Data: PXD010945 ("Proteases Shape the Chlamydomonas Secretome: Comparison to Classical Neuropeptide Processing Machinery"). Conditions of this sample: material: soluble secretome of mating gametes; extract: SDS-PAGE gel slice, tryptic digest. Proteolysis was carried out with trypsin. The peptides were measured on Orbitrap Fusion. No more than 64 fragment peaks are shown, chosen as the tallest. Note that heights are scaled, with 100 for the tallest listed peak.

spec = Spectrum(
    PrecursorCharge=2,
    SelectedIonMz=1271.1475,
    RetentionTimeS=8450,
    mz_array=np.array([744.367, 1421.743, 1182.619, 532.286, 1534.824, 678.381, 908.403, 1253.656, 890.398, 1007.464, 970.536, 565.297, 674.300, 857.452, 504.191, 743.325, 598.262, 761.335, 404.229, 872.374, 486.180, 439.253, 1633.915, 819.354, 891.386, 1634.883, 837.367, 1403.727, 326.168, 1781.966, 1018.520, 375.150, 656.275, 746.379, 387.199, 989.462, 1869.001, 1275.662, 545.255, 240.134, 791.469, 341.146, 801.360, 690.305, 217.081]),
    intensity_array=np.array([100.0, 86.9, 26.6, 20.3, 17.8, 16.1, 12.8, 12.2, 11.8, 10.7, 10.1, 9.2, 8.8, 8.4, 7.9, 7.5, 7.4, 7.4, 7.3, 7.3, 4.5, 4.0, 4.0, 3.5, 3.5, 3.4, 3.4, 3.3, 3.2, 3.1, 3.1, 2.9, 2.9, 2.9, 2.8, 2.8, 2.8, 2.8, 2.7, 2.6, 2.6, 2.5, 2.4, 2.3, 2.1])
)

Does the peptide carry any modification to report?
Nope.

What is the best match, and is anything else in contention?
* AVSTDAESFVIPAAPDLIPDGAWAK (99%)

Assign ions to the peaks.
* 744.37 = y7+
* 1421.74 = y14+
* 1182.62 = y11+
* 532.29 = y5+
* 1534.82 = y15+
* 908.40 = b9+
* 1253.66 = y12+
* 890.40 = b9-H2O+
* 1007.46 = b10+
* 970.54 = y9+
* 565.30 = internal PAAPDL
* 674.30 = b7+
* 857.45 = y8+
* 743.33 = b8-H2O+
* 598.26 = internal PDGAWA
* 761.34 = b8+
* 404.23 = y3+
* 439.25 = internal PDLI
* 1633.92 = y16+
* 1403.73 = y14-H2O+
* 375.15 = internal STDA
* 387.20 = y3-NH3+
* 989.46 = b10-H2O+
* 545.26 = b6+
* 240.13 = b3-H2O+
* 341.15 = internal PDGA
* 217.08 = internal TD

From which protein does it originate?
Arginine biosynthesis bifunctional protein ArgJ, chloroplastic (CHLRE_16g694850v5, A0A2K3CSB8), residues 32 to 56.